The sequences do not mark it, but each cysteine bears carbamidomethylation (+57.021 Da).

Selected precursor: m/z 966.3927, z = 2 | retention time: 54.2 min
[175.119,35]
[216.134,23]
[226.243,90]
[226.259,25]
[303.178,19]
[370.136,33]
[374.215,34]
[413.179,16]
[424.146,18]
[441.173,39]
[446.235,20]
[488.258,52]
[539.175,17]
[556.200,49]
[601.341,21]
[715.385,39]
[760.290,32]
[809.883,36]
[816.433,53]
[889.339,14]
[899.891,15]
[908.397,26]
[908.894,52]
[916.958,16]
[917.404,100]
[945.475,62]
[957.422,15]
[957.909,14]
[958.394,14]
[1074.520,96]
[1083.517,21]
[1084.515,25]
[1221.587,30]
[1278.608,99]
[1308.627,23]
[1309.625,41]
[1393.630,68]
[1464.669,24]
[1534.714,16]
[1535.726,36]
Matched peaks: parent-H3PO4^2+ 917.404, y11 1278.608, y9 1074.520, y12 1393.630, y8 945.475, y7 816.433, y4 488.258, b6-H3PO4 556.200, b5-H3PO4 441.173, y6 715.385, y1 175.119, y3 374.215, b4-H3PO4 370.136, b8-H3PO4 760.290, y10 1221.587, y13 1464.669, y5 601.341, y2 303.178, b9-H3PO4 889.339
Ranked matches:
#1 GS(ph)ENADGFEETNLNAQR 0.99
Formula: C74H115N24O35P
Calculated mass: 1930.7694 Da
Error: +0.7 ppm
Explained intensity: 62%
Cleavages seen: 13 of 16
Organism: Arabidopsis thaliana
Specificity: one end was not made by the enzyme

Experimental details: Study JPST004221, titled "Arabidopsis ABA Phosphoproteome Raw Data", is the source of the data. The sample material stems from Arabidopsis thaliana. Recorded for this sample: strain: Col-0; genotype: wild type; material: root; treatment: abscisic acid (ABA); dose: 50 µM; time: 0 min; extract: phosphopeptide enrichment (HAMMOC). Protease: trypsin. MS/MS on Q Exactive, fragmentation by HCD.